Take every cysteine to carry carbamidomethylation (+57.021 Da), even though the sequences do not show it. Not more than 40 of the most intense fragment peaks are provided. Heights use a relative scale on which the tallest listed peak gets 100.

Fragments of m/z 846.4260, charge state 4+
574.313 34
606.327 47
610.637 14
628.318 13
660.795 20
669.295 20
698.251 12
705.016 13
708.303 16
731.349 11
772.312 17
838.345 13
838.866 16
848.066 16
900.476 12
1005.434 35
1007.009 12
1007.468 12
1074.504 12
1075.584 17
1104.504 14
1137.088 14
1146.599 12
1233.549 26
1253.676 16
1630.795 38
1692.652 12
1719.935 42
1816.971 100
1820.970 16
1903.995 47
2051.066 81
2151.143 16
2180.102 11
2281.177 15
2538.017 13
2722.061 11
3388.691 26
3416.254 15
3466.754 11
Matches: {"YGGLHFSDQVEVFSPPGSDRASFTKSLQGIR": "highly likely, 90%"}
Modifications: none
Chemical formula: C151H228N42O47
Theoretical neutral mass: 3381.6742 Da
Mass error: +0.2 ppm
Share of listed intensity explained: 50%
Cleavages seen: 8 of 30
Protein: Collagen alpha-2(VI) chain (Col6a2, Q02788)
Position in protein: 111-141
Neutral mass: 3381.675 Da
Fragment annotation:
574.313 34 ?
606.327 47 y17+++
610.637 14 ?
628.318 13 ?
660.795 20 ?
669.295 20 ?
698.251 12 ?
705.016 13 ?
708.303 16 ?
731.349 11 b13-H2O++
772.312 17 ?
838.345 13 ?
838.866 16 ?
848.066 16 ?
900.476 12 y17-NH3++
1005.434 35 b9
1007.009 12 ?
1007.468 12 ?
1074.504 12 ?
1075.584 17 y20++
1104.504 14 b10
1137.088 14 ?
1146.599 12 ?
1233.549 26 b11
1253.676 16 y23++
1630.795 38 ?
1692.652 12 ?
1719.935 42 y16
1816.971 100 y17
1820.970 16 ?
1903.995 47 y18
2051.066 81 y19
2151.143 16 ?
2180.102 11 ?
2281.177 15 ?
2538.017 13 ?
2722.061 11 ?
3388.691 26 ?
3416.254 15 ?
3466.754 11 ?

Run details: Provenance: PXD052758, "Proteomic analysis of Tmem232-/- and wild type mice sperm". This one is from Mus musculus. The sample: material: sperm from caudal epididymis; time: 8 weeks old; multiplexed genotypes: Tmem232 knockout and wild type. Cleaved with trypsin. The data come from timsTOF Pro. Peaks come from MaxQuant's processed lists, in which most multiply charged fragments are given as 1+.